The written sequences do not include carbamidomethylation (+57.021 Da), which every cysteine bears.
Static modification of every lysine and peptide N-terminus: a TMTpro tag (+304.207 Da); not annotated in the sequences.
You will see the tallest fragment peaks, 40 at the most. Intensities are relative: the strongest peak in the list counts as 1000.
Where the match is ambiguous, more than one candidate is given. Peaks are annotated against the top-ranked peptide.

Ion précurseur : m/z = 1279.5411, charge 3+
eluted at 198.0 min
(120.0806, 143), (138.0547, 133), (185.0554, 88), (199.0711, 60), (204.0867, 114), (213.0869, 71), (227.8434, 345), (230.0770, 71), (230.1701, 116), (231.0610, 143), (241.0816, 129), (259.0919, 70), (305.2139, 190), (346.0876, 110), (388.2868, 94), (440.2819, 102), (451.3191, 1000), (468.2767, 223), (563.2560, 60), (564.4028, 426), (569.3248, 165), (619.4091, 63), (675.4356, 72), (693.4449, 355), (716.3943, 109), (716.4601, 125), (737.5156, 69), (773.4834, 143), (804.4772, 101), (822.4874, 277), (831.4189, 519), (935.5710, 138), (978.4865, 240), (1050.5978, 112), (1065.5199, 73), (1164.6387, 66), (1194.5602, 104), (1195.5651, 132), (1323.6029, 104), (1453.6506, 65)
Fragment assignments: y1 (451.3191), y2 (564.4028), y3 (693.4449), y4 (822.4874), y5 (935.5710), y6 (1050.5978), y7 (1164.6387), b1 (468.2767), b2 (569.3248), b3 (716.3943), b4 (831.4189), b5 (978.4865), b6 (1065.5199), b7 (1194.5602), b8 (1323.6029), y3-18 (675.4356), y4-18 (804.4772), a1 (440.2819), DN internal (230.0770), DD internal (231.0610), EE-18 internal (241.0816), EE internal (259.0919), DDD internal (346.0876), immonium F (120.0806), tag ion (305.2139), b7 M+1 (1195.5651)
Top candidate: YTFDFSEEEDDDADDDDDDNNDLEELK
Certainty: very high, 99%
Modifications: only the fixed ones; Formula: C148[13C]14H232N32[15N]4O71; Monoisotopic mass: 3835.6001 Da; Explained intensity: 77%; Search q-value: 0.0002; Protein: DNA topoisomerase 2-beta (TOP2B, Q02880); Organism: Homo sapiens; Order taken from the database: E9-N20

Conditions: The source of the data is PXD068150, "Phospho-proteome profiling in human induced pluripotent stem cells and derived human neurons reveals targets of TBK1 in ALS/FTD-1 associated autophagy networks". The sample analysed here came from Homo sapiens. The sample: method: TMTpro 18-plex, Orbitrap HCD MS2. Protease: trypsin. Tandem mass spectra were obtained by HCD.